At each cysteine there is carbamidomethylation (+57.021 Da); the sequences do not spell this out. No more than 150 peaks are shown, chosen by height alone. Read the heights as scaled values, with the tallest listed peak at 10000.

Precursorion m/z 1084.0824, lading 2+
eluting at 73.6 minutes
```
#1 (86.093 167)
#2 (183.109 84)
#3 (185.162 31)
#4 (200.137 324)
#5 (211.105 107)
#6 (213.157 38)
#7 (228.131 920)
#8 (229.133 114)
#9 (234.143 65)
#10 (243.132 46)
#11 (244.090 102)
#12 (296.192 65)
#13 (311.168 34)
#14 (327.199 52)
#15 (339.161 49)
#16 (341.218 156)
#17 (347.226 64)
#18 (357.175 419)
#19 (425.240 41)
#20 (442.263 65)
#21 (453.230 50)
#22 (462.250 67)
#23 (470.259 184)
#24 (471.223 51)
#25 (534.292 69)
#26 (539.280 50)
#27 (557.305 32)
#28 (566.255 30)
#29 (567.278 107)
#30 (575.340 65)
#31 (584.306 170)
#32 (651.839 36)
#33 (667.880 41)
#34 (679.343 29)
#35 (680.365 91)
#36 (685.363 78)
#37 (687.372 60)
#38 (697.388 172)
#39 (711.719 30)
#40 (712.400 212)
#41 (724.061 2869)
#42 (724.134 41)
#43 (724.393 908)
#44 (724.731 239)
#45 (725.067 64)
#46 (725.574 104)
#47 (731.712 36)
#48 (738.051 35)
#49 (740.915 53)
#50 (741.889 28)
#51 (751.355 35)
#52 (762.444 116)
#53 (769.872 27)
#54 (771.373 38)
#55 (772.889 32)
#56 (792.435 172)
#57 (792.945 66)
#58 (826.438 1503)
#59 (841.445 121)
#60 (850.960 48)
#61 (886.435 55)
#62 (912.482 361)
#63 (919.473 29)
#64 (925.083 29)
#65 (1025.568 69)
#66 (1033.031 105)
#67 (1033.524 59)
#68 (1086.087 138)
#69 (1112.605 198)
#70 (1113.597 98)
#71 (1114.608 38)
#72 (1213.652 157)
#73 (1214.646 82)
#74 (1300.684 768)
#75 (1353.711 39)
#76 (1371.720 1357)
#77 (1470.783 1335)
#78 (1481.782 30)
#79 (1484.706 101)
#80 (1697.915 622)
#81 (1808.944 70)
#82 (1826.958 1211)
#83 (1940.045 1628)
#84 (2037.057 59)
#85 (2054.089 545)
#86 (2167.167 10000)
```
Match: INIENIVASTSLAEHLDLSK
Confidence: 99%
Modified residues: none
Chemical formula: C94H159N25O33
Calculated mass: 2166.1532 Da
Explained intensity: 73%
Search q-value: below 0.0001
From protein: TATA-box-binding protein (tbp, A0A1N5TCU6)
Position in protein: 7-26
Measured neutral mass: 2166.150 Da
Order taken from the database: L16-D17, S19-K20
What each peak is: 234.143 -> y2 | 347.226 -> y3 | 575.340 -> y5 | 712.400 -> y6 | 841.445 -> y7 | 912.482 -> y8 | 1025.568 -> y9 | 1112.605 -> y10 | 1213.652 -> y11 | 1300.684 -> y12 | 1371.720 -> y13 | 1470.783 -> y14 | 792.435 -> y15^2 | 1697.915 -> y16 | 1826.958 -> y17 | 1940.045 -> y18 | 2054.089 -> y19 | 228.131 -> b2 | 341.218 -> b3 | 470.259 -> b4 | 584.306 -> b5 | 697.388 -> b6 | 1353.711 -> y13-18 | 1808.944 -> y17-18 | 2037.057 -> y19-17 | 211.105 -> b2-17 | 453.230 -> b4-17 | 567.278 -> b5-17 | 680.365 -> b6-17 | 200.137 -> a2 | 2167.167 -> p | 357.175 -> int(NIE) | 471.223 -> int(NIEN) | 229.133 -> b2 M+1 | 1214.646 -> y11 M+1

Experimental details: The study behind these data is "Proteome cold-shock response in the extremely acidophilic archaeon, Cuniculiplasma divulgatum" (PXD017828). organism=Cuniculiplasma divulgatum. Experimental condition: strain: S5 (JCM 30642T); material: cells; medium: modified DSMZ medium 88. The proteins had been digested by trypsin.